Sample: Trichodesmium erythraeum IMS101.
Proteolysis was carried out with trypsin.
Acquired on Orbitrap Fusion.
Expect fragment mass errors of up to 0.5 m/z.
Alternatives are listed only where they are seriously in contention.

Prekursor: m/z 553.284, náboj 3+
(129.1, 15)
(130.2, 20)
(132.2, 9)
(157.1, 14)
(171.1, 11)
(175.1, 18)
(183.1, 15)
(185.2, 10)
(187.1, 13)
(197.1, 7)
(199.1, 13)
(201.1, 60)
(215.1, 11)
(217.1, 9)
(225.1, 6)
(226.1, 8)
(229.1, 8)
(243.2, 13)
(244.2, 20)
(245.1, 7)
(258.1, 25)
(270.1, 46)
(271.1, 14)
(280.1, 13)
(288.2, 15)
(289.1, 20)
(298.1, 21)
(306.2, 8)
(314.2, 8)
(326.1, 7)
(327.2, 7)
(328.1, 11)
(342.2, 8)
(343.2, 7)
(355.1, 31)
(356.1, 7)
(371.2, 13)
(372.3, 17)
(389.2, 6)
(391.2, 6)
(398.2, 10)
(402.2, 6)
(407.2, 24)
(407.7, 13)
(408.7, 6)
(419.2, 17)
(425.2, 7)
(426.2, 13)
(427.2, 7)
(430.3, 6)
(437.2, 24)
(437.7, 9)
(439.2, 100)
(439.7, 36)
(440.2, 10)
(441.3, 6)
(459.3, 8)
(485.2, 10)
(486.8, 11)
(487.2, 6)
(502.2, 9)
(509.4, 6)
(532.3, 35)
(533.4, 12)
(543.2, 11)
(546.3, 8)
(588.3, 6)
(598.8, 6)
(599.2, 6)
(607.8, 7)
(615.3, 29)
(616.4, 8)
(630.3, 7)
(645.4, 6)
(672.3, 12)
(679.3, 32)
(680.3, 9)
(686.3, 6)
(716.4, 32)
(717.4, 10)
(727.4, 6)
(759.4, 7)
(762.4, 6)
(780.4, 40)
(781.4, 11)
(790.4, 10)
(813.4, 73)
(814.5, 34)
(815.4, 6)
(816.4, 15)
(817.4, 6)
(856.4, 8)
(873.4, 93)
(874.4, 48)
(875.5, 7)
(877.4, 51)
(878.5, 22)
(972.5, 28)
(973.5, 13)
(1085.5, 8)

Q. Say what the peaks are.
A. y2 at 244.2, y3 at 372.3, y4 at 532.3, y5 at 645.4, y6 at 759.4, y7 at 816.4, y8 at 873.4, y8^2+ at 437.2, y9 at 972.5, y9^2+ at 486.8, y10 at 1085.5, y10^2+ at 543.2, y11^2+ at 607.8, y13^2+ at 672.3, b6 at 686.3, y1-H2O at 129.1, y1-NH3 at 130.2, y2-H2O at 226.1, b2-H2O at 298.1, b4-H2O at 426.2, a2 at 288.2, y4 13C at 533.4, y7 13C at 817.4, y8 13C at 874.4, y9 13C at 973.5

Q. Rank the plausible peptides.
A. {"EWGAELVGGNLC[Carbamidomethyl]KPK": "near certain"}

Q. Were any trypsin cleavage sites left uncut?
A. Zero.

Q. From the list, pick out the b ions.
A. b6.

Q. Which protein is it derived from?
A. NmrA-like (Tery_3162, Q10ZN4), residues 42 to 56.